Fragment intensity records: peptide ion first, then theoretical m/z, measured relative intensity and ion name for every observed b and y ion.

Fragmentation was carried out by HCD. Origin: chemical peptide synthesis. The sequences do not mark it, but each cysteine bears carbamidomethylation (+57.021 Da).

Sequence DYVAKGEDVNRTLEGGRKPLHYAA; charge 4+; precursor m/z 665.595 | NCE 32
161.092(12) "y2"
279.098(100) "b2"
324.155(14) "y3"
378.166(41) "b3"
449.203(9) "b4"
461.214(8) "y4"
535.299(11) "y10^2+"
574.298(7) "y5"
594.664(22) "y16^3+"
633.006(9) "y17^3+"
634.320(3) "b6"
656.362(16) "y12^2+"
671.351(7) "y6"
695.027(47) "y19^3+"
733.722(6) "b20^3+"
737.726(42) "y20^3+"
761.405(76) "y21^3+"
779.408(31) "b21^3+"
794.428(28) "y22^3+"
795.892(7) "b14^2+"
824.402(4) "b15^2+"
878.389(8) "b8"
1042.038(17) "y19^2+"

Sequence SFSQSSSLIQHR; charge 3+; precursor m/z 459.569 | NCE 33
175.119(40) "y1"
235.108(28) "b2"
277.164(5) "y4^2+"
312.178(36) "y2"
322.140(3) "b3"
333.706(4) "y5^2+"
377.222(8) "y6^2+"
420.738(10) "y7^2+"
440.236(70) "y3"
450.198(3) "b4"
464.254(19) "y8^2+"
528.283(3) "y9^2+"
537.230(3) "b5"
553.320(65) "y4"
571.799(16) "y10^2+"
645.333(2) "y11^2+"
666.405(28) "y5"
753.437(36) "y6"
840.469(39) "y7"
927.501(100) "y8"

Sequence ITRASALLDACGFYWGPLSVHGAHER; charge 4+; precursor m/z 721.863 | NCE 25
175.119(10) "y1"
215.139(8) "b2"
304.162(3) "y2"
357.219(7) "b7^2+"
371.240(2) "b3"
413.761(3) "b8^2+"
441.220(4) "y3"
446.723(4) "y8^2+"
471.274(38) "b9^2+"
503.585(7) "y13^3+"
506.793(18) "b10^2+"
551.791(23) "y10^2+"
552.607(3) "y14^3+"
569.279(12) "y5"
580.302(82) "y11^2+"
586.808(6) "b11^2+"
600.346(14) "b6"
615.319(5) "b12^2+"
624.958(12) "y16^3+"
648.637(6) "y17^3+"
673.342(100) "y12^2+"
688.853(4) "b13^2+"
706.338(16) "y6"
713.430(43) "b7"
754.873(88) "y13^2+"
770.385(4) "b14^2+"
805.406(6) "y7"
826.515(21) "b8"
828.408(25) "y14^2+"
856.918(74) "y15^2+"
863.424(5) "b15^2+"
892.438(9) "y8"
924.454(13) "y25^3+"
936.934(35) "y16^2+"
941.541(13) "b9"
972.452(11) "y17^2+"
1012.579(24) "b10"
1029.966(12) "y18^2+"
1159.597(7) "y11"
1229.631(6) "b12"
1376.699(6) "b13"

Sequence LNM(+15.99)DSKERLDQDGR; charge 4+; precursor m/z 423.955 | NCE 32
175.119(9) "y1"
228.134(7) "b2"
232.140(98) "y2"
295.630(1) "y5^2+"
347.167(13) "y3"
372.863(4) "y9^3+"
375.170(1) "b3"
401.874(38) "y10^3+"
430.223(23) "y7^2+"
440.216(7) "y11^3+"
475.226(38) "y4"
489.228(28) "y12^3+"
490.197(4) "b4"
494.744(99) "y8^2+"
495.737(10) "b8^2+"
527.242(37) "y13^3+"
558.791(32) "y9^2+"
590.253(12) "y5"
602.307(72) "y10^2+"
659.821(100) "y11^2+"
703.337(8) "y6"
733.339(10) "y12^2+"

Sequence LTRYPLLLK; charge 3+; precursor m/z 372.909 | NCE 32
147.113(100) "y1"
187.144(8) "y3^2+"
215.139(3) "b2"
260.197(69) "y2"
267.655(9) "b4^2+"
292.213(4) "y5^2+"
316.182(24) "b5^2+"
371.240(57) "b3"
372.724(3) "b6^2+"
373.281(38) "y3"
451.795(5) "y7^2+"
486.365(14) "y4"
502.319(40) "y8^2+"
534.303(61) "b4"
583.418(8) "y5"
631.356(63) "b5"
744.440(85) "b6"
857.524(21) "b7"

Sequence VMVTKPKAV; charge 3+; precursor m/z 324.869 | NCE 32
118.086(22) "y1"
189.123(14) "y2"
231.116(35) "b2"
317.218(21) "y3"
414.271(100) "y4"
542.366(16) "y5"
643.414(31) "y6"
742.482(8) "y7"

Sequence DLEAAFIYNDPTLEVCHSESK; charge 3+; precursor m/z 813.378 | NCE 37
147.113(29) "y1"
229.118(100) "b2"
234.145(22) "y2"
358.161(67) "b3"
363.187(10) "y3"
429.198(29) "b4"
450.219(22) "y4"
500.235(16) "b5"
587.278(29) "y5"
643.806(22) "y11^2+"
701.319(6) "y12^2+"
747.309(39) "y6"
846.377(29) "y7"
975.420(28) "y8"
1088.504(14) "y9"
1189.552(10) "y10"
1286.604(45) "y11"
1401.631(8) "y12"

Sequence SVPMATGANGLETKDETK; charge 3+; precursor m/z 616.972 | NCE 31
147.113(39) "y1"
248.160(100) "y2"
361.190(21) "y6^2+"
377.203(23) "y3"
425.711(11) "y7^2+"
482.253(23) "y8^2+"
492.230(27) "y4"
510.764(22) "y9^2+"
567.786(9) "y10^2+"
620.325(19) "y5"
631.815(23) "y12^2+"
682.339(31) "y13^2+"
717.857(98) "y14^2+"
721.373(63) "y6"
850.415(96) "y7"
963.499(12) "y8"
1020.521(21) "y9"
1134.564(12) "y10"
1262.622(14) "y12"